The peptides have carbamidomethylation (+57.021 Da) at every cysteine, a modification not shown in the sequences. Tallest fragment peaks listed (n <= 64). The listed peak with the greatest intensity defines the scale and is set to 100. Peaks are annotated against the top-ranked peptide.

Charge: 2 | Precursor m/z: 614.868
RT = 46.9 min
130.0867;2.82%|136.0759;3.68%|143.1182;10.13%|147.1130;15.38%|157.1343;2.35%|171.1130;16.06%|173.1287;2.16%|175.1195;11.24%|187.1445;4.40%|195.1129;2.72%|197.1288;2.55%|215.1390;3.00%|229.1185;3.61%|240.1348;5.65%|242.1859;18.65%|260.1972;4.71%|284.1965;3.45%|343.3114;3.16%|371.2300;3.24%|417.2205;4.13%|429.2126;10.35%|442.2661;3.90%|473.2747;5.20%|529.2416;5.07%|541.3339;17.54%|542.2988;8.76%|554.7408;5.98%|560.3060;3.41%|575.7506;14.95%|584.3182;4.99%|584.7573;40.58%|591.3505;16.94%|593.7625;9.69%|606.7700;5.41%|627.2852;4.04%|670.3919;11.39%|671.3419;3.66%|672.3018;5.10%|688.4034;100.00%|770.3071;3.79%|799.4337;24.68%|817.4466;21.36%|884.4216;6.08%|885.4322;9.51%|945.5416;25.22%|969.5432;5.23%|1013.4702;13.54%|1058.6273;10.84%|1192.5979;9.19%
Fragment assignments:
y1-NH3+	130.0867
a2+	143.1182
y1+	147.1130
b2+	171.1130
int PP	195.1129
y2-H2O+	242.1859
y2+	260.1972
b3+	284.1965
int LKE	371.2300
int PPSF	429.2126
int ALKE	442.2661
y8++	473.2747
b5+	541.3339
int PPSFI	542.2988
y5+	591.3505
y6-H2O+	670.3919
y6+	688.4034
y7-H2O+	799.4337
y7+	817.4466
y8+	945.5416
b9+	969.5432
y9+	1058.6273
Possible identities:
#1 VALKEPPSFIK, 0.99
Elemental formula: C59H97N13O15; Intensity explained: 64%; Protein match: Titin (Ttn, A2ASS6); Taxon: Mus musculus; Neutral mass: 1227.721 Da; Residues the ladder does not order: V1-A2, P7-F9

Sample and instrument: The biological source of the sample is Mus musculus. Laser microdissection of type I and II soleus fiber sarcoplasm; formic acid lysis, reduction/alkylation, tryptic digestion; ~200 ng peptides on UltiMate 3000 nano LC coupled to Q Exactive, label-free DDA; Mascot search, spectral counting. Conditions of this sample: material: soleus muscle fiber sarcoplasm, laser-microdissected; extract: tryptic digest. Proteins were proteolysed with trypsin. Acquisition was done on Q Exactive.